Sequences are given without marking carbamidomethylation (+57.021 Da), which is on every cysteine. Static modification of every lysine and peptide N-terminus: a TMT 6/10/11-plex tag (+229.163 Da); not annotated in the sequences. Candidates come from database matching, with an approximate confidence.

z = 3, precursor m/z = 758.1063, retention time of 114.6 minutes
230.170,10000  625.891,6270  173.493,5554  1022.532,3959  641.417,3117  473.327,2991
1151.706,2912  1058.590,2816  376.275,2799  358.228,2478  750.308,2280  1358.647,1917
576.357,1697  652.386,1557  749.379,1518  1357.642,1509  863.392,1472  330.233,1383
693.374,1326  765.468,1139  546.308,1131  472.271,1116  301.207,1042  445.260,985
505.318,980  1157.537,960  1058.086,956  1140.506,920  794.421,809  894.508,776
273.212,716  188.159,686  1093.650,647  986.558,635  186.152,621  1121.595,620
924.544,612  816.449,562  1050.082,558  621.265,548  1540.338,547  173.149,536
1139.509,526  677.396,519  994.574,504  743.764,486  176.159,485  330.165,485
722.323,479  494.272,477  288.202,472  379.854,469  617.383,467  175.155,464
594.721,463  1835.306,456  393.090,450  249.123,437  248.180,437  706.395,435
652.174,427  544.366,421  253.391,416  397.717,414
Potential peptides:
1) AGSTFTIDVPISGRPAPK: 0.99
Calculated mass: 2271.2993 Da
Precursor error: -1.0 ppm
Explained intensity: 56%
Bonds covered: 12 of 17
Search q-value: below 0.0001
Fragment ions: 376.275 = y1 | 473.327 = y2 | 544.366 = y3 | 641.417 = y4 | 1151.706 = y9 | 576.357 = y9(2+) | 625.891 = y10(2+) | 986.558 = y17(2+) | 301.207 = b1 | 358.228 = b2 | 445.260 = b3 | 546.308 = b4 | 693.374 = b5 | 794.421 = b6 | 1022.532 = b8 | 1121.595 = b9 | 816.449 = b14(2+) | 924.544 = y7-NH3 | 617.383 = y10-NH3(2+) | 273.212 = a1 | 330.233 = a2 | 249.123 = int(TF) | 330.165 = int(TID) | 230.170 = tag ion

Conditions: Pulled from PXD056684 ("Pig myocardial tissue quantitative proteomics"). Origin (species): Sus scrofa domesticus. enzyme=trypsin. Peptides were fragmented with HCD and the spectra were recorded on Orbitrap Fusion.